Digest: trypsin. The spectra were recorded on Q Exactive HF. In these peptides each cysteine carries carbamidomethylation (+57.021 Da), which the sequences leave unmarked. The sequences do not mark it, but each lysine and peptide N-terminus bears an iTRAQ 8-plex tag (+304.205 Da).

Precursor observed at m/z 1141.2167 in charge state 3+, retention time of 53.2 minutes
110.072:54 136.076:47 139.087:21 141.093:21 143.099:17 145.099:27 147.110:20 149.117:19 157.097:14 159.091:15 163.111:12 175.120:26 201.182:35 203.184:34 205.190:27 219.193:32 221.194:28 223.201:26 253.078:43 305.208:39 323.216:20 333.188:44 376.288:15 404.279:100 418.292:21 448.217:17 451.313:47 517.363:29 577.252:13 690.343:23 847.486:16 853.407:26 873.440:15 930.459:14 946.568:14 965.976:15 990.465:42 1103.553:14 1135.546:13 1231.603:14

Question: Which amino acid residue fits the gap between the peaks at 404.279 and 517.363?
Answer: Spacing 113.084 -> leucine or isoleucine (L/I), residue mass 113.084.

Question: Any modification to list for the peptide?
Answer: No.

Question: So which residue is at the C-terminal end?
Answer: R (arginine).

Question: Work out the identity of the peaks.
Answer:
y1 +R	175.120
y3 +AS	333.188
y4 +D	448.217
y5 +E	577.252
y6 +L	690.343
y7 +Y	853.407
y8 +H	990.465
y9 +I	1103.553
y10 +Q	1231.603
b1 +V	404.279
b2 +I	517.363
b6	847.486
b14++	873.440
b15++ +N	930.459
b16++ +A	965.976
a1	376.288
prec-NH3+++	1135.546
H immonium	110.072
Y immonium	136.076

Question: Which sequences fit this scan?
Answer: VIGTGDVLSESMHDNAMEQIHYLEDASR
Match confidence: confident
Close rivals: none found